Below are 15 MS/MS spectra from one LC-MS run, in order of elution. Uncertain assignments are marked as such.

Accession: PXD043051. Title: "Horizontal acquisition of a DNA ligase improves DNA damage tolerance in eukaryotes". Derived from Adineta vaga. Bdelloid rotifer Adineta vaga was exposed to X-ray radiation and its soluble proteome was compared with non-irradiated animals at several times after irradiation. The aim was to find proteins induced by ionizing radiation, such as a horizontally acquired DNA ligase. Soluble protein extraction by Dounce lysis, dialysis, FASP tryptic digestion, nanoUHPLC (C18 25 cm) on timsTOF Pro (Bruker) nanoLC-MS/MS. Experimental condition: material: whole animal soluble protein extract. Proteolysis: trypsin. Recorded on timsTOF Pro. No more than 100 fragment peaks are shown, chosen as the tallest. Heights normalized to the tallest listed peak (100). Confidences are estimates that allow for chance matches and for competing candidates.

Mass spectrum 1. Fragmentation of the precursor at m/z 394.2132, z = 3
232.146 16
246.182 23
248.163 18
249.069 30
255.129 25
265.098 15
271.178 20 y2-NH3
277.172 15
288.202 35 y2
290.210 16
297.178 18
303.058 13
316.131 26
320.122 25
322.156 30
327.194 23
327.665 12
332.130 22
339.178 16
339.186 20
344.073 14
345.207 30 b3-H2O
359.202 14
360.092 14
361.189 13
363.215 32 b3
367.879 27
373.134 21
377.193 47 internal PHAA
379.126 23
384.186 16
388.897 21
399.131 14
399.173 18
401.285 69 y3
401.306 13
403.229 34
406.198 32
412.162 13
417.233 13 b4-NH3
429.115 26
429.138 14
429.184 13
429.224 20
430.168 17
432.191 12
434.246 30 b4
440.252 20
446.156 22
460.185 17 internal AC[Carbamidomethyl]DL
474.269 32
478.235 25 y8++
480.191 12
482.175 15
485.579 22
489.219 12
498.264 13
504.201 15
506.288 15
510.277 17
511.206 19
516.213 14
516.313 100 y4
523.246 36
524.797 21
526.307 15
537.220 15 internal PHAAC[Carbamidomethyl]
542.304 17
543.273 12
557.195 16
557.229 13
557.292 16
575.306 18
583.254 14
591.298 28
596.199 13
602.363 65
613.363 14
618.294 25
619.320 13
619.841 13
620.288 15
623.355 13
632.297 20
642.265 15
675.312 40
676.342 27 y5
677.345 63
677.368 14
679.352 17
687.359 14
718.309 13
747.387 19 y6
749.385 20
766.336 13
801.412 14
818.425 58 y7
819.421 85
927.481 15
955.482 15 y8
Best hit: KPHAAC[Carbamidomethyl]DLLR
Conf.: almost certain
Next best: -

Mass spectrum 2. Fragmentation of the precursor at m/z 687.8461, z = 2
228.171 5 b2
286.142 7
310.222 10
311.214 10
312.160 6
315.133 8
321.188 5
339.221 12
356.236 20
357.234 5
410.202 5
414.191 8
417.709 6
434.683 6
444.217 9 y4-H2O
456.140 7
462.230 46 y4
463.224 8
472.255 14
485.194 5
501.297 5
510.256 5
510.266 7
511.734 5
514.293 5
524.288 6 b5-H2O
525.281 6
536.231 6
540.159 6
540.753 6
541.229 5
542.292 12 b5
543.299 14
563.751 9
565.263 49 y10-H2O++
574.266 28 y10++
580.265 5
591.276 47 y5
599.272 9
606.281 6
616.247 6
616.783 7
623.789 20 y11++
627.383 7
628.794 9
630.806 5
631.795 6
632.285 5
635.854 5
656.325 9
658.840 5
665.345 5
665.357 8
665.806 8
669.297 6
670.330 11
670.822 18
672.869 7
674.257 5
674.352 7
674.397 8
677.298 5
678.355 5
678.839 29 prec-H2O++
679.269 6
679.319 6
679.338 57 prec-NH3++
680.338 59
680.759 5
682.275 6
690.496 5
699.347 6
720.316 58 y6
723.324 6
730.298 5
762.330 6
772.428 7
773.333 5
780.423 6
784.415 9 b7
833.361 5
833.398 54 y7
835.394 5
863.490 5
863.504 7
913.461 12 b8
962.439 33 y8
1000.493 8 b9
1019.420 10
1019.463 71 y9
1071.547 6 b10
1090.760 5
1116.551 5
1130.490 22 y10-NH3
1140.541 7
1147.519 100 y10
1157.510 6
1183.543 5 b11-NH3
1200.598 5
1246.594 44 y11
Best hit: KVQGELEESAER
Conf.: almost certain
Next best: -

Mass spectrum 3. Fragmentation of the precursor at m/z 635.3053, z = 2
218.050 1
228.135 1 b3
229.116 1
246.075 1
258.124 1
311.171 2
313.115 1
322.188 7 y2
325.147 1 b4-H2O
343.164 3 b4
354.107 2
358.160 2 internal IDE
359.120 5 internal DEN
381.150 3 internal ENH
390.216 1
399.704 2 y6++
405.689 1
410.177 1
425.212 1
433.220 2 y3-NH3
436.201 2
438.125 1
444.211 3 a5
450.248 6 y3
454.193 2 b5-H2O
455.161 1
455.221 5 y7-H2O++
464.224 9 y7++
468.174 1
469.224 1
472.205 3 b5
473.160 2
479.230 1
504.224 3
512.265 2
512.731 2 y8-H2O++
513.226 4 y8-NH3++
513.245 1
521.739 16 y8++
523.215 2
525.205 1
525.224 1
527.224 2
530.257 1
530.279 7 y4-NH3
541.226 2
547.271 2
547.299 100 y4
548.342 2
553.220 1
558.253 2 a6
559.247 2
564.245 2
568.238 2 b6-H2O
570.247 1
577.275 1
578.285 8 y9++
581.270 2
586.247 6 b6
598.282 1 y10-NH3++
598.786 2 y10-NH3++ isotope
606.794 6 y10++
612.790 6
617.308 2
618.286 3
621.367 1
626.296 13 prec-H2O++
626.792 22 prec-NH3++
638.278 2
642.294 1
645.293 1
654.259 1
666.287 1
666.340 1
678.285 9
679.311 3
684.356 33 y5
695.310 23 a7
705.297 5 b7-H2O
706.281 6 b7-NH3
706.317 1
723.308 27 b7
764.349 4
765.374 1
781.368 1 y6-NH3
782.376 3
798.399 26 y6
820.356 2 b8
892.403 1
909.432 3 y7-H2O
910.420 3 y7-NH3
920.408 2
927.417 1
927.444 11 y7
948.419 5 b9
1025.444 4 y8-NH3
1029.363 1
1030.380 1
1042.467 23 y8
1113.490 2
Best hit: GGIDENHPQFR
Conf.: almost certain
Next best: -

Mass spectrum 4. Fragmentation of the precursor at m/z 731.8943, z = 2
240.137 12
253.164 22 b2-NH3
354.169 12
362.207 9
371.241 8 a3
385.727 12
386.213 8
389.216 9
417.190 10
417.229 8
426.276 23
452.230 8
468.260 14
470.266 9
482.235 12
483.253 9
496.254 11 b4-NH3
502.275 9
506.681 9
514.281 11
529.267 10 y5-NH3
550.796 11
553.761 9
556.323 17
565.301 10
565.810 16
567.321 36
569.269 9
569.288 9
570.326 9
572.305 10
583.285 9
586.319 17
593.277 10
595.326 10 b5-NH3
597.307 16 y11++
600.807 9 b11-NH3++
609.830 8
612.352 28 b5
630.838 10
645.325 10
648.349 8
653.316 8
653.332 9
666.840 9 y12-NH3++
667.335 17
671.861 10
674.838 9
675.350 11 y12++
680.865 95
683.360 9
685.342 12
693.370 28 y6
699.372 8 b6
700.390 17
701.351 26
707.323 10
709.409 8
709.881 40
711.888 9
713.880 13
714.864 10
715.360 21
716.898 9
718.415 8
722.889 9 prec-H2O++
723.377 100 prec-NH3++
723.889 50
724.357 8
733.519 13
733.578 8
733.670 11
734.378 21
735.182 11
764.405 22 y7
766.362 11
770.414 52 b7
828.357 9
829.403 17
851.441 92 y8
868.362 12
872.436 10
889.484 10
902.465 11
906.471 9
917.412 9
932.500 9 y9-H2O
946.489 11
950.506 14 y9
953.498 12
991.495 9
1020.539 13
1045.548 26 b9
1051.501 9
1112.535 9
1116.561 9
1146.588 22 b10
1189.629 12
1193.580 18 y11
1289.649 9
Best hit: LRENVSAFQTAAR
Conf.: almost certain
Next best: -

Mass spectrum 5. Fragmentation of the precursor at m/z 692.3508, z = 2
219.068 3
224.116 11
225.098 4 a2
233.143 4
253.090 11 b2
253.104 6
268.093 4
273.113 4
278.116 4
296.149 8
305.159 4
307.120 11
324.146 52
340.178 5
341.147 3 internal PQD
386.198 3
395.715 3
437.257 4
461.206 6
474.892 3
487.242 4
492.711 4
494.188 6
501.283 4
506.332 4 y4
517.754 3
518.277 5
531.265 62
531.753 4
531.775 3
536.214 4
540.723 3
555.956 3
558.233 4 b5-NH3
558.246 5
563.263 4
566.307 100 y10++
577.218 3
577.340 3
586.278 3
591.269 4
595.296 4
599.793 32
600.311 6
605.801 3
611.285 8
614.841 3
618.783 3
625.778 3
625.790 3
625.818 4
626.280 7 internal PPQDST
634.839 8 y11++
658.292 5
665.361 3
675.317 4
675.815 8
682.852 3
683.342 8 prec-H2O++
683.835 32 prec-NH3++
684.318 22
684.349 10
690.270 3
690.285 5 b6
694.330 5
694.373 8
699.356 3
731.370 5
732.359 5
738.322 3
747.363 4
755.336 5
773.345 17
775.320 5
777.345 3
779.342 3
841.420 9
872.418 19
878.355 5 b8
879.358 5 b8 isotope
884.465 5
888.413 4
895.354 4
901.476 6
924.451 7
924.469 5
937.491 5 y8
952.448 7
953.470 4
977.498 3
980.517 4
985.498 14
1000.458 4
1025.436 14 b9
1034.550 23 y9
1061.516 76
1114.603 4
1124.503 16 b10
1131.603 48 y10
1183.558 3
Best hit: DHPPQDSTFVIK
Conf.: almost certain
Next best: -

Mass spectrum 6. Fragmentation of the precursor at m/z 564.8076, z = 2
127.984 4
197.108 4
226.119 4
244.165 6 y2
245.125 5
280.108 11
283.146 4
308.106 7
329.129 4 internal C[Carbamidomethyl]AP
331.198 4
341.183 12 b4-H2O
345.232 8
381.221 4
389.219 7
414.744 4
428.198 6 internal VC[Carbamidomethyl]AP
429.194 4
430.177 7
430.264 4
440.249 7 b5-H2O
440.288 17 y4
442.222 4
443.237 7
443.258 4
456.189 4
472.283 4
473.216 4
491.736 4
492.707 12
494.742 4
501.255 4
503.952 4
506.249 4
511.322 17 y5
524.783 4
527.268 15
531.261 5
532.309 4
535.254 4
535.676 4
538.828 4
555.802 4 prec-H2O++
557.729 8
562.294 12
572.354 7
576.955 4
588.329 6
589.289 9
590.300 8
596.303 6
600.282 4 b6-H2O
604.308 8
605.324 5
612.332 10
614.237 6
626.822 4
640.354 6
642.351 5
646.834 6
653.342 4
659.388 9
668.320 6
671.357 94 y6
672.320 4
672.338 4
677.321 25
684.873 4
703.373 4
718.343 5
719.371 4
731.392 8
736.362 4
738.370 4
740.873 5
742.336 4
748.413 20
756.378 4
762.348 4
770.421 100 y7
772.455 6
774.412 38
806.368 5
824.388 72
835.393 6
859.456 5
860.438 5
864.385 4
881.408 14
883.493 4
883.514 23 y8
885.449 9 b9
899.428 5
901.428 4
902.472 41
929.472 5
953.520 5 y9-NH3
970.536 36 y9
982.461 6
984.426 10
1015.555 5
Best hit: GTSLVC[Carbamidomethyl]APVPK
Conf.: almost certain
Next best: -

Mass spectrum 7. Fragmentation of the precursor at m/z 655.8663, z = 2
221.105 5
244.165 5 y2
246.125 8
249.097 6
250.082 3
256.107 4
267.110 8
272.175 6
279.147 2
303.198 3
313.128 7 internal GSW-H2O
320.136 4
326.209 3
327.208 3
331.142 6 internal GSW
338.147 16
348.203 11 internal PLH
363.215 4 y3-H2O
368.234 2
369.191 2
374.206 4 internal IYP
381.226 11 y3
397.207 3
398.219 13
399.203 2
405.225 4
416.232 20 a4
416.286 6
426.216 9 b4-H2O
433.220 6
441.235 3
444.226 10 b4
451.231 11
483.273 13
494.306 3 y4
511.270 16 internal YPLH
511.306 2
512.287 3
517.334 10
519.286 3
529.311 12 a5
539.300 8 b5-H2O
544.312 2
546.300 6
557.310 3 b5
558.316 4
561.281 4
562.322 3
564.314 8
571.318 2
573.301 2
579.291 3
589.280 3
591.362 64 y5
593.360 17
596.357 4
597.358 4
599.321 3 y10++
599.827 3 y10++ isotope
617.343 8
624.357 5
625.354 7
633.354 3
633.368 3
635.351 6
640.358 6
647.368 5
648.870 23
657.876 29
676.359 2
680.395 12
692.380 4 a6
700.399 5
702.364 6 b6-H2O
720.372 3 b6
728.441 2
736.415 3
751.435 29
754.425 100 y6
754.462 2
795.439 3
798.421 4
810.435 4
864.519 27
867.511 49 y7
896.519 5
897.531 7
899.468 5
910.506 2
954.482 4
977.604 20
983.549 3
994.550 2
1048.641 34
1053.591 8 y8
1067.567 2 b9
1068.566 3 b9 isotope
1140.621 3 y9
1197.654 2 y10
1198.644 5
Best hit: LGSWIYPLHPK
Conf.: almost certain
Next best: -

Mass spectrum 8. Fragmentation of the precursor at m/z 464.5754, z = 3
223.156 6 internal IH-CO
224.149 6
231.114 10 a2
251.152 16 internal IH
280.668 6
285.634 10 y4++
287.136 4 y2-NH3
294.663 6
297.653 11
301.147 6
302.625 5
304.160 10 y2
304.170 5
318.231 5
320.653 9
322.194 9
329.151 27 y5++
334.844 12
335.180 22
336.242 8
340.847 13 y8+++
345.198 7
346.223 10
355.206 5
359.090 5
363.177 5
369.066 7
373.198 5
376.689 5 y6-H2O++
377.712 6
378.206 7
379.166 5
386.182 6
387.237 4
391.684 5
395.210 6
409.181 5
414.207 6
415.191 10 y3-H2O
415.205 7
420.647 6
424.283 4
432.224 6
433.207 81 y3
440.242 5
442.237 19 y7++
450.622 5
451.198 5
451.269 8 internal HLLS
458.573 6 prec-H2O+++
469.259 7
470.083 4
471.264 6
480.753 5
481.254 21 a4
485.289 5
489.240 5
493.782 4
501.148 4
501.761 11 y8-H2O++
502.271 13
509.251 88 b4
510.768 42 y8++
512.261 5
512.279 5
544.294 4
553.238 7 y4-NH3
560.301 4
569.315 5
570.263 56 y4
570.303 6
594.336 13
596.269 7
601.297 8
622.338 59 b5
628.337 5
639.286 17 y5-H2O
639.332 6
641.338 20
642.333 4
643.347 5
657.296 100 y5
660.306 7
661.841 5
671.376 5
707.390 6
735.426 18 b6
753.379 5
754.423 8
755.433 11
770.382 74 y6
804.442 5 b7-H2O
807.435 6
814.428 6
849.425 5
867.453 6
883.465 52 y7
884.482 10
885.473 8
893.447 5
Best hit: [Gln->pyro-Glu]-QFIHLLSHEER
Conf.: almost certain
Next best: -

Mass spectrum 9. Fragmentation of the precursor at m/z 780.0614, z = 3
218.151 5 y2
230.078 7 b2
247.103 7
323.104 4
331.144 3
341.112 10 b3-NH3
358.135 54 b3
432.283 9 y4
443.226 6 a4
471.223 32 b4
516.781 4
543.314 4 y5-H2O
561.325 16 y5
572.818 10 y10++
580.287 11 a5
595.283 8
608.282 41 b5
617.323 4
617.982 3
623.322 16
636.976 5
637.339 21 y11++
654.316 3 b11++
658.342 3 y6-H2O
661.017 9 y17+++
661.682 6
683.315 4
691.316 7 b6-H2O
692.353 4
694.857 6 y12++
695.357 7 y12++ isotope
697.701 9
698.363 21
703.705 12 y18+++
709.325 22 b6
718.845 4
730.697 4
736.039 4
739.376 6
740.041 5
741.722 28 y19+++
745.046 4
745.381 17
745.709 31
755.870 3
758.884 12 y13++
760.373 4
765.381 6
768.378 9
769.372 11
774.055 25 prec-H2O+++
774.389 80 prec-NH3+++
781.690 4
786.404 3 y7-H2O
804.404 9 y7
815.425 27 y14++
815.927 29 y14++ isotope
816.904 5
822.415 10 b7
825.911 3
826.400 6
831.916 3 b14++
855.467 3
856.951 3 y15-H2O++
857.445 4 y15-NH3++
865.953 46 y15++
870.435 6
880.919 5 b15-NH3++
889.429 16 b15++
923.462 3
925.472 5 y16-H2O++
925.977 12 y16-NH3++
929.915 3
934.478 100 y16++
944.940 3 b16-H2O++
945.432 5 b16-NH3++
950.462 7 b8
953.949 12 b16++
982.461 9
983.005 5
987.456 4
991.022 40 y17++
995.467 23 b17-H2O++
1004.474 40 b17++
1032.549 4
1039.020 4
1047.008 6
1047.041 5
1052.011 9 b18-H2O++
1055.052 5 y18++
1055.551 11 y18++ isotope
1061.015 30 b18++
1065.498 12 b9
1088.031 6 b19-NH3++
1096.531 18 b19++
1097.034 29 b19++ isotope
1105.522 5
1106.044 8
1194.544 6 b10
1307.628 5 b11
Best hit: DNQIHTLQDEIARQDETIAK
Conf.: almost certain
Next best: -

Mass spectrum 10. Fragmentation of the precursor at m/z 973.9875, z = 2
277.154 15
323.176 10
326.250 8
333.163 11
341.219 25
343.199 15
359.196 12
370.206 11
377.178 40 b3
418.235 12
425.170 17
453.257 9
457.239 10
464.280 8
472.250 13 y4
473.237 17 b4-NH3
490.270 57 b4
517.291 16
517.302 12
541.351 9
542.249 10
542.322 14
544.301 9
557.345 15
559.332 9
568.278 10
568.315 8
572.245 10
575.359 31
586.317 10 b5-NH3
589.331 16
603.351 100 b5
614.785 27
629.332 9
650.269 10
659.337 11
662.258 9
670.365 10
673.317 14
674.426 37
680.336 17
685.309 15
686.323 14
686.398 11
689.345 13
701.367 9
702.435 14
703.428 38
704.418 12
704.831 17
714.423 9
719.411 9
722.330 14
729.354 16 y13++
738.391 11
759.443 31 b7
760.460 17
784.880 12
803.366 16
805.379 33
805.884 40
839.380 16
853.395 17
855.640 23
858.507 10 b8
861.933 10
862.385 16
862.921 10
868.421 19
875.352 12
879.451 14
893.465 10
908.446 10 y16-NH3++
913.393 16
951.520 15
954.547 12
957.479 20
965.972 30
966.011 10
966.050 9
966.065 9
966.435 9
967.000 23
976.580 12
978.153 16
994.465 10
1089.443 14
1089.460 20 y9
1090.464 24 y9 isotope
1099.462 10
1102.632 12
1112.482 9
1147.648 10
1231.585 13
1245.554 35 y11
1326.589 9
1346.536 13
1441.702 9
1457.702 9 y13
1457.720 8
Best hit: NVYLLVGVC[Carbamidomethyl]NDDLTHSK
Conf.: highly likely
Next best: -

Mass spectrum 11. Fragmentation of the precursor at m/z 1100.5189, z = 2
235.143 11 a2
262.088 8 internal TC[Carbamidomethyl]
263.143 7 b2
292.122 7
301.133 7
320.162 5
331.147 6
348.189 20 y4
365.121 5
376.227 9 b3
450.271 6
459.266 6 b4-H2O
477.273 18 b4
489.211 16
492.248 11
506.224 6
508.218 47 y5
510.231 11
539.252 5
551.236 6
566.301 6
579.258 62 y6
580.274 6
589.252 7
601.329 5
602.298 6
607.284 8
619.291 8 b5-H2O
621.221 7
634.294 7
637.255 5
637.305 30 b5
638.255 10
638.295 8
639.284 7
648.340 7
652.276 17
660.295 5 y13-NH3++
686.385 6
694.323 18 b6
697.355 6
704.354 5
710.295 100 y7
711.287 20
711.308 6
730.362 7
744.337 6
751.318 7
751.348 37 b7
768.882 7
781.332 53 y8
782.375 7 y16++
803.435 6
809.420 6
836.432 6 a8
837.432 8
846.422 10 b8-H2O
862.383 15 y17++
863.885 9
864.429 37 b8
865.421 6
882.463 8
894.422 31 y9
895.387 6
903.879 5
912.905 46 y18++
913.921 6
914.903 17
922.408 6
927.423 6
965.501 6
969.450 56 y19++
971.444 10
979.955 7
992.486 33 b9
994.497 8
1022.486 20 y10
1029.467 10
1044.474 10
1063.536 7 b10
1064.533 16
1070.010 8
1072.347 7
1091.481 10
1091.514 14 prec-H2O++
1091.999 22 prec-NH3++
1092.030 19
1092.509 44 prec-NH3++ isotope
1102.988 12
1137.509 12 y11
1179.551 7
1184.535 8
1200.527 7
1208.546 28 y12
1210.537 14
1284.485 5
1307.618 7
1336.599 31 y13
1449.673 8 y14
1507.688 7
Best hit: YVITC[Carbamidomethyl]GGLQADQLAMAC[Carbamidomethyl]GGSK
Conf.: almost certain
Next best: -

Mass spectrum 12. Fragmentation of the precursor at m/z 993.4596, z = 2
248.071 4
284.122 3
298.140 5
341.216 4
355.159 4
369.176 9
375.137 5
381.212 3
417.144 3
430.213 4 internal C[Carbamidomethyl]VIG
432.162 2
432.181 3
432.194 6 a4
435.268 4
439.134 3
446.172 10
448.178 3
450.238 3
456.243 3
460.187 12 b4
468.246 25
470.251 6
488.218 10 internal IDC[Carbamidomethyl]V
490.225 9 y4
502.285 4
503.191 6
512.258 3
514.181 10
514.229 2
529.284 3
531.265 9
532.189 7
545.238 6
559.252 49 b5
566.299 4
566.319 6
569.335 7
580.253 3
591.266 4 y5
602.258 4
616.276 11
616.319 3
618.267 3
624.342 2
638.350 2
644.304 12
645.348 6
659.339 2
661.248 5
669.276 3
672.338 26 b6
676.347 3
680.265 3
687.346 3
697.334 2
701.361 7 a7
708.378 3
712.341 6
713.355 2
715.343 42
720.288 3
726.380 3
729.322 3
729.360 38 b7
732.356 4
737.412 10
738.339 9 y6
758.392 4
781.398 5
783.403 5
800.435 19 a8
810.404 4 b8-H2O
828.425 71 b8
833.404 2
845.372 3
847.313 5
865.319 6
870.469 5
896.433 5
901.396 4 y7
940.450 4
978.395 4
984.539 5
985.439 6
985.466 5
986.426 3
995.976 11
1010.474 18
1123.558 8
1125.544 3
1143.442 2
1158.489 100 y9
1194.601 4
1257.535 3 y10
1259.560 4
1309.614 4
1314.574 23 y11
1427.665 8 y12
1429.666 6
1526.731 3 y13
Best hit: AIDC[Carbamidomethyl]VIGVPC[Carbamidomethyl]YFTDAER
Conf.: almost certain
Next best: -

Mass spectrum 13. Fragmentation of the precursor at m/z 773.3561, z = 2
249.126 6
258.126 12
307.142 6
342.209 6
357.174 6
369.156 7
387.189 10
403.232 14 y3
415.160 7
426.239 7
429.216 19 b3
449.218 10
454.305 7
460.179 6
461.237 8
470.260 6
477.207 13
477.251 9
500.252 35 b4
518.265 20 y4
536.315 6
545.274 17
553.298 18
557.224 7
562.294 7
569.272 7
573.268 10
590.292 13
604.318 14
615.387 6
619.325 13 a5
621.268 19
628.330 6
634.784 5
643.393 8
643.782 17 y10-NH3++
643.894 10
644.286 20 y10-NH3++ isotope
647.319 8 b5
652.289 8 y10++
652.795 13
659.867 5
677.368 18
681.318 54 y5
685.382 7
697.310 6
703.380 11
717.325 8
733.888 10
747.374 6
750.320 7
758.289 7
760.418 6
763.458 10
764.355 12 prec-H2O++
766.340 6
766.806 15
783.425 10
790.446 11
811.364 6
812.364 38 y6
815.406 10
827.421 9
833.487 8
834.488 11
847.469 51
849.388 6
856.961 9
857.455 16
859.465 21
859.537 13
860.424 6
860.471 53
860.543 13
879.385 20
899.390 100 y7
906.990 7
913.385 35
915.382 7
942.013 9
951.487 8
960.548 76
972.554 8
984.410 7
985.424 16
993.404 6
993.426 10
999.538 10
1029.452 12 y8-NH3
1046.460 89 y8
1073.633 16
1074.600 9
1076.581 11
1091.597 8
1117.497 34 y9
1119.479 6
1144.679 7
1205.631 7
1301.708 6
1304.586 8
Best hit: LEWAFSMYDIDR
Conf.: almost certain
Next best: -

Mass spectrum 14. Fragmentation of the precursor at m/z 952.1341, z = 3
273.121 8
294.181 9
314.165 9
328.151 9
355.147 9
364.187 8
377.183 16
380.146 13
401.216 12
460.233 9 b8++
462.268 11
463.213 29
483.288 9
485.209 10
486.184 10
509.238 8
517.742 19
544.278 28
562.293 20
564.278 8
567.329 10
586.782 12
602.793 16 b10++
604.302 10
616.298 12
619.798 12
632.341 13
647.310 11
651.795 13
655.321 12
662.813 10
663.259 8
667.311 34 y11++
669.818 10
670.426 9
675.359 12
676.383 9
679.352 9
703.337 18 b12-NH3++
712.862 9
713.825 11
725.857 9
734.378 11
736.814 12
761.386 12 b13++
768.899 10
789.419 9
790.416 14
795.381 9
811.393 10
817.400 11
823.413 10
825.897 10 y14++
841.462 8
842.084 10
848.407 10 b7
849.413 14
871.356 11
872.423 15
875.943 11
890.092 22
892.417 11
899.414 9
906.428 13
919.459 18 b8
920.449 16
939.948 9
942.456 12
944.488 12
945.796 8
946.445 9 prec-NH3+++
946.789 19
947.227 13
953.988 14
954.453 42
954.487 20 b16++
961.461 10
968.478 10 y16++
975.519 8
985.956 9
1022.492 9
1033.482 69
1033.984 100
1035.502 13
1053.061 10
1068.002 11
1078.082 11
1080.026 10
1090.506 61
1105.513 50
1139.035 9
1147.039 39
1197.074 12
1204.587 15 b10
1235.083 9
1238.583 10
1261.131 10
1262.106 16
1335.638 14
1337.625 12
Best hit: KIFSEQDAERAM[Oxidation]VC[Carbamidomethyl]LLLSENDDVR
Conf.: less likely
Next best: ALGHYEFTQANDQYNLDIELGRMR, less likely

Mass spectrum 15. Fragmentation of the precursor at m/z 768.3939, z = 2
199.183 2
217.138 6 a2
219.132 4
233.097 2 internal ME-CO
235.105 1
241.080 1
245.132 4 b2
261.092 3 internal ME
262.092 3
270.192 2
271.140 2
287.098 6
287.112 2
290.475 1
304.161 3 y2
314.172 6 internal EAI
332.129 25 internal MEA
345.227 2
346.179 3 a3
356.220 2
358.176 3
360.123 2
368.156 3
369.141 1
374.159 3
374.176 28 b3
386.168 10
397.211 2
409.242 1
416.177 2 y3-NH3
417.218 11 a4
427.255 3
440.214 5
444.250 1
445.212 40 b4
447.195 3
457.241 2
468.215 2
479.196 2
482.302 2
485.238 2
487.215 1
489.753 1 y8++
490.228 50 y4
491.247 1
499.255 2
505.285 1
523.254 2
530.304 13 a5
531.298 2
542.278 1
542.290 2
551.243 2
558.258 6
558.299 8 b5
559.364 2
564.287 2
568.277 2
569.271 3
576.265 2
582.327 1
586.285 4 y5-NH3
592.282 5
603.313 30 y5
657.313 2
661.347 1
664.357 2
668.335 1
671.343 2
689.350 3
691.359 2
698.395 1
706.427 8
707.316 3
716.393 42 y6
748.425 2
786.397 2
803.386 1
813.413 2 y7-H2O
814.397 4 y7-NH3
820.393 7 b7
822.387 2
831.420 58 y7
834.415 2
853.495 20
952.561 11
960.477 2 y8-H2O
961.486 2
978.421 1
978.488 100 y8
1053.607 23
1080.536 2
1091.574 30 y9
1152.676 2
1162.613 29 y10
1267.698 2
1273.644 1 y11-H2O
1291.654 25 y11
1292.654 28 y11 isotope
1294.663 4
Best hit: IMEAIFDLLGEER
Conf.: almost certain
Next best: -